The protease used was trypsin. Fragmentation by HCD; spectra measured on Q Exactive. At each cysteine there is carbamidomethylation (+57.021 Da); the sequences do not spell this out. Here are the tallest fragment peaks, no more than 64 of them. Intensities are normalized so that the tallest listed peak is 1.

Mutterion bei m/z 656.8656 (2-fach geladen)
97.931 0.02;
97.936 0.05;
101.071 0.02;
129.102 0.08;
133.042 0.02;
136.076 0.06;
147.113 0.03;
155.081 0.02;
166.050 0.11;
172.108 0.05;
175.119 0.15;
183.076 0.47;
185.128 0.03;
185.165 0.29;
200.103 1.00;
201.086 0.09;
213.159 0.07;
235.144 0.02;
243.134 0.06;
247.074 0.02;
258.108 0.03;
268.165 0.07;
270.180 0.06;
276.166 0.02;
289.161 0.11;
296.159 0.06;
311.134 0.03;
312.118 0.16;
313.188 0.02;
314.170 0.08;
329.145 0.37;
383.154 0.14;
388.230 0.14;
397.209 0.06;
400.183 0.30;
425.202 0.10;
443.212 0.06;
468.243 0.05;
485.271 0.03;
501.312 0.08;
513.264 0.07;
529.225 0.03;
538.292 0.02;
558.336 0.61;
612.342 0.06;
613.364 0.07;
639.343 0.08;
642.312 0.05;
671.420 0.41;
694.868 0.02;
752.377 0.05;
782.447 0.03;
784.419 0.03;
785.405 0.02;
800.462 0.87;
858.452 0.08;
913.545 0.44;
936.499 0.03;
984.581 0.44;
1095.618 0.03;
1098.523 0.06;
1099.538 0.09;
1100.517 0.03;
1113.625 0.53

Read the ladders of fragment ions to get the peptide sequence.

With m/z 656.8656 and charge 2+, the precursor has a neutral mass of 1311.717 Da.

y series | from C-terminus | start H2O + H+ (19.018):
y1 175.119: +156.101 = R
y2 289.161: +114.042 = N
y3 388.230: +99.069 = V
y4 501.312: +113.082 = L/I
y5 558.336: +57.024 = G
y6 671.420: +113.084 = L/I
y7 800.462: +129.042 = E
y8 913.545: +113.083 = L/I
y9 984.581: +71.036 = A
y10 1113.625: +129.044 = E
Delta mass, final y ion to intact peptide (MH+): 199.10 = possibly A + Q (order not shown)

b ladder from the N-terminus, baseline proton = 1.007:
b2 200.103: +199.096 = possibly A + Q (order not shown)
b3 329.145: +129.042 = E
b4 400.183: +71.038 = A
b5 513.264: +113.081 = L/I
b6 642.312: +129.048 = E

Together the steps give [199.096 Da]EALELGLVNR, with each open stretch written as its mass. L is written for L/I.

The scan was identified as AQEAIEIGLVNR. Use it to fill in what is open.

AQ weighs 199.096, for the gap of 199.096.
The whole peptide comes to 1311.715 Da, against 1311.717 measured.

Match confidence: very high, 99%
Fragment assignments:
- 175.119: y1
- 289.161: y2
- 388.230: y3
- 501.312: y4
- 558.336: y5
- 671.420: y6
- 800.462: y7
- 913.545: y8
- 984.581: y9
- 1113.625: y10
- 200.103: b2
- 329.145: b3
- 400.183: b4
- 513.264: b5
- 642.312: b6
- 782.447: y7-18
- 1095.618: y10-18
- 612.342: y11-18^2+
- 183.076: b2-17
- 311.134: b3-18
- 312.118: b3-17
- 383.154: b4-17
- 172.108: a2
- 485.271: a5
- 185.128: int. AI
- 185.165: int. LV-28
- 201.086: int. EA
- 213.159: int. LV
- 243.134: int. IE
- 258.108: int. QE
- 270.180: int. GLV
- 296.159: int. EAI-18
- 314.170: int. EAI
- 443.212: int. EAIE
- 101.071: immonium Q